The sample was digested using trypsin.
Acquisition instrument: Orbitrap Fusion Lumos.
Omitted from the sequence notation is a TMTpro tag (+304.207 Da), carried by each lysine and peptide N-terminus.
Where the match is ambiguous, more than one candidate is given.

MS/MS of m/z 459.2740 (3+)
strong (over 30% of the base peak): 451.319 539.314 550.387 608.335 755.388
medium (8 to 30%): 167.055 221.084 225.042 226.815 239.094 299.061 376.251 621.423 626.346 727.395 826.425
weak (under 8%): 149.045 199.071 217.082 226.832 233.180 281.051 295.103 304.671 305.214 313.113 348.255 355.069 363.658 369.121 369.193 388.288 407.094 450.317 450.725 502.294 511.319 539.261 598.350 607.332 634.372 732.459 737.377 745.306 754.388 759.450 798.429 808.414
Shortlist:
1) AYSEAVK	confident
Modifications: only the fixed ones | Molecular formula: C50[13C]14H104N10[15N]4O18 | Calculated monoisotopic mass: 1374.8004 Da | Error: -0.2 ppm | Share of listed intensity explained: 68% | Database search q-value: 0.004 | Neutral mass: 1374.800 Da | Stretches of unproven order: none
Peak identities:
| m/z | ion |
|---|---|
| 451.32 | y1 |
| 550.39 | y2 |
| 621.42 | y3 |
| 376.25 | b1 |
| 539.31 | b2 |
| 626.35 | b3 |
| 755.39 | b4 |
| 826.43 | b5 |
| 732.46 | y4-H2O |
| 608.34 | b3-H2O |
| 737.38 | b4-H2O |
| 808.41 | b5-H2O |
| 348.26 | a1 |
| 511.32 | a2 |
| 598.35 | a3 |
| 727.40 | a4 |
| 798.43 | a5 |
| 199.07 | internal-SE-H2O |
| 217.08 | internal-SE |
| 305.21 | tag ion |